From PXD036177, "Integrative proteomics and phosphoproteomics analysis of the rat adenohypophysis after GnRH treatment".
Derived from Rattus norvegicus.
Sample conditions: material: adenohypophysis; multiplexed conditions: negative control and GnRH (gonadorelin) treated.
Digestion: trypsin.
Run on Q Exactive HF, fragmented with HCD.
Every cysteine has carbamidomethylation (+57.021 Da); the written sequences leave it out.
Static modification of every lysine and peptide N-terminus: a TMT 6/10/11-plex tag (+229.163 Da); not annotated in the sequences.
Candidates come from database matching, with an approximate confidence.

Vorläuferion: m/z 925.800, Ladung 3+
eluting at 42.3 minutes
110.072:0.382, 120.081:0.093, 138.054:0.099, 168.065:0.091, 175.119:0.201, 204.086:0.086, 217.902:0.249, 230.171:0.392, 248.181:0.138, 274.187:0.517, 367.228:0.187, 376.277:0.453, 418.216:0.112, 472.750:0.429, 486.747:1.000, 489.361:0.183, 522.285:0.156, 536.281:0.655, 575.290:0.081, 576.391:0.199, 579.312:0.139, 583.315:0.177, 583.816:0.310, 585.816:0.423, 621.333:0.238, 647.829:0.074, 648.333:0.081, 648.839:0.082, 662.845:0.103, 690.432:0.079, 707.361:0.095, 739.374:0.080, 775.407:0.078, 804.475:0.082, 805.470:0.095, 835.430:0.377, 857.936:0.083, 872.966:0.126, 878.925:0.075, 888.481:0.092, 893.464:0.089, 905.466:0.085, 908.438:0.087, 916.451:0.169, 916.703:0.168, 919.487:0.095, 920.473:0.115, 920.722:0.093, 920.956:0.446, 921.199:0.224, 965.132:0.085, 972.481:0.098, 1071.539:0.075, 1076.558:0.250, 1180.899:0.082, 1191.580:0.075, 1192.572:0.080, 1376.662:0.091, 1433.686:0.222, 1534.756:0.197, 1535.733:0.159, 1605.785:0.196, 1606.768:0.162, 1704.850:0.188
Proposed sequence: HPDQQHVVATGGQDGMLSIWDVR (confidence 99%)
Monoisotopic mass: 2774.3761 Da
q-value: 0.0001
From protein: Nucleoporin 43 (Nup43, A0ABK0LHU0)
Protein's organism: Rattus norvegicus
Assigned peaks:
110.072:0.382 [imm(H)], 120.081:0.093 [n/a], 138.054:0.099 [n/a], 168.065:0.091 [n/a], 175.119:0.201 [y1], 204.086:0.086 [n/a], 217.902:0.249 [n/a], 230.171:0.392 [tag ion], 248.181:0.138 [n/a], 274.187:0.517 [y2], 367.228:0.187 [b1], 376.277:0.453 [n/a], 418.216:0.112 [b5++], 472.750:0.429 [n/a], 486.747:1.000 [b6++], 489.361:0.183 [n/a], 522.285:0.156 [n/a], 536.281:0.655 [b7++], 575.290:0.081 [y4], 576.391:0.199 [n/a], 579.312:0.139 [b3], 583.315:0.177 [n/a], 583.816:0.310 [n/a], 585.816:0.423 [b8++], 621.333:0.238 [b9++], 647.829:0.074 [n/a], 648.333:0.081 [n/a], 648.839:0.082 [n/a], 662.845:0.103 [b10-H2O++], 690.432:0.079 [n/a], 707.361:0.095 [b4], 739.374:0.080 [n/a], 775.407:0.078 [y6], 804.475:0.082 [n/a], 805.470:0.095 [n/a], 835.430:0.377 [b5], 857.936:0.083 [n/a], 872.966:0.126 [n/a], 878.925:0.075 [b15++], 888.481:0.092 [y7], 893.464:0.089 [y17-H2O++], 905.466:0.085 [n/a], 908.438:0.087 [n/a], 916.451:0.169 [n/a], 916.703:0.168 [n/a], 919.487:0.095 [n/a], 920.473:0.115 [n/a], 920.722:0.093 [n/a], 920.956:0.446 [n/a], 921.199:0.224 [n/a], 965.132:0.085 [n/a], 972.481:0.098 [b6], 1071.539:0.075 [b7], 1076.558:0.250 [y9], 1180.899:0.082 [n/a], 1191.580:0.075 [y10], 1192.572:0.080 [n/a], 1376.662:0.091 [y12], 1433.686:0.222 [y13], 1534.756:0.197 [y14], 1535.733:0.159 [n/a], 1605.785:0.196 [y15], 1606.768:0.162 [n/a], 1704.850:0.188 [y16]